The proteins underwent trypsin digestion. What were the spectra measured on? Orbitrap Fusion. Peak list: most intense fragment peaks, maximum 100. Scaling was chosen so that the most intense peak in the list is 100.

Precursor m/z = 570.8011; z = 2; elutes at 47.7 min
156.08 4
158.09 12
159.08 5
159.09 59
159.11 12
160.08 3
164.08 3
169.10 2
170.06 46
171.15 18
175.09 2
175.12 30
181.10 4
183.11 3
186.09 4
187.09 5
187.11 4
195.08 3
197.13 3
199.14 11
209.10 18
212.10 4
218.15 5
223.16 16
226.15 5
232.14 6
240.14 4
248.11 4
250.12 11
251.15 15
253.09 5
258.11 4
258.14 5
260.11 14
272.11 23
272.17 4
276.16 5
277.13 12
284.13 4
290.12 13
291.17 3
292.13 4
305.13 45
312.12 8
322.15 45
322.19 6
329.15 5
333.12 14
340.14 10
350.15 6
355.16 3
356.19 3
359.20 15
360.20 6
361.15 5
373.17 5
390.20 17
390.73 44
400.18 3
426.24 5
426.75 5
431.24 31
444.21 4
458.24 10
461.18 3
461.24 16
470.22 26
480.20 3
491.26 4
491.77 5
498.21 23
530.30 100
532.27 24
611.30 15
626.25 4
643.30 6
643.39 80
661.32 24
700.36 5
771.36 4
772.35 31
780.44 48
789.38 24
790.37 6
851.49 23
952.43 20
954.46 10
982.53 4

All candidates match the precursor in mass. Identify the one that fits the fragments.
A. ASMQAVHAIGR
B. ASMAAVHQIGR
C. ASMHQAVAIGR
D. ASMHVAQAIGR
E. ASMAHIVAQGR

Choice E, ASMAHIVAQGR. Totals of matched b and y ions: 8 for A, 11 for B, 8 for C, 8 for D and 17 for E.

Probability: 99%
Explained peaks: 158.09 = y1-NH3 | 159.08 = b2 | 175.12 = y1 | 232.14 = y2 | 272.11 = b3-H2O | 290.12 = b3 | 322.19 = internal AHI | 340.14 = internal MAH | 356.19 = internal VAQG | 360.20 = y3 | 361.15 = b4 | 390.73 = y7²⁺ | 426.24 = y8²⁺ | 426.75 = y8²⁺ isotope | 431.24 = y4 | 470.22 = a5 | 480.20 = b5-H2O | 491.77 = y9²⁺ | 498.21 = b5 | 530.30 = y5 | 611.30 = b6 | 643.39 = y6 | 780.44 = y7 | 851.49 = y8 | 982.53 = y9
Probable co-eluting peptide: WYQEAANEK [z=2] - 276.16 = y2 | 350.15 = b2 | 390.20 = y3 | 461.24 = y4 | 532.27 = y5 | 661.32 = y6 | 789.38 = y7 | 952.43 = y8